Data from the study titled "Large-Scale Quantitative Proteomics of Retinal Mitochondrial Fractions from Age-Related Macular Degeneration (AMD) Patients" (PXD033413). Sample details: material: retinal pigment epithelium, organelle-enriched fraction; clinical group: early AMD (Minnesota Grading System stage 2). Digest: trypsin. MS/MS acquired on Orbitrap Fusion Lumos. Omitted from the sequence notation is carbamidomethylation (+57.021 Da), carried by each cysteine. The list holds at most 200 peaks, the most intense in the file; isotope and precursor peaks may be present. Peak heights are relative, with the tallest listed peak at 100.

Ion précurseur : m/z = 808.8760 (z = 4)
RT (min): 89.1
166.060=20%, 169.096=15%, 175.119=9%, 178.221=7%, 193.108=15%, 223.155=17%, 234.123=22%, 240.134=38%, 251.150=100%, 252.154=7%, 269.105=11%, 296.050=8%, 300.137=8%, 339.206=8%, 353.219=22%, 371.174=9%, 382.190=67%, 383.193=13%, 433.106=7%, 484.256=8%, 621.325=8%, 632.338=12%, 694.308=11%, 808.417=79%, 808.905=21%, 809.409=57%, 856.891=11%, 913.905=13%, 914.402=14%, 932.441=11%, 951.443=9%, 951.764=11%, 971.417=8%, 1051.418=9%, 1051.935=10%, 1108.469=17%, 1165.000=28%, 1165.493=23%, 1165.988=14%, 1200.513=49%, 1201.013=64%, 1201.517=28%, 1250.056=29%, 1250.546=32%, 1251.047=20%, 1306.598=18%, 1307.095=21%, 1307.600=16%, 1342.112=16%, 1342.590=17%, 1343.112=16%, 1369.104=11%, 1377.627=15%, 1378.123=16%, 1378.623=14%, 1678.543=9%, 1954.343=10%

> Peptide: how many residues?
26 residues in total.

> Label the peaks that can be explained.
175.119	y1 +R
632.338	y5
913.905	y13^2+
971.417	y14^2+ +D
1165.000	y17^2+ +NLC
1200.513	y18^2+ +A
1250.056	y19^2+ +V
1306.598	y20^2+ +L
1342.112	y21^2+ +A
1377.627	y22^2+ +A
251.150	b2 +IH
382.190	b3 +M
621.325	b6 +PAA
1369.104	y22-NH3^2+
1342.590	b22-H2O^2+
223.155	a2
169.096	internal-PA
240.134	internal-PAA
269.105	internal-HM
300.137	internal-MPA
353.219	internal-PAAL
371.174	internal-MPAA
252.154	b2 isotope
383.193	b3 isotope
914.402	y13^2+ isotope
1165.493	y17^2+ isotope
1165.988	y17^2+ 2nd isotope
1201.013	y18^2+ isotope
1201.517	y18^2+ 2nd isotope
1307.095	y20^2+ isotope
1307.600	y20^2+ 2nd isotope
1378.123	y22^2+ isotope
1378.623	y22^2+ 2nd isotope

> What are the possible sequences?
{"IHMPAALVANLCDDRYNWCYHTEVQR": "99%"}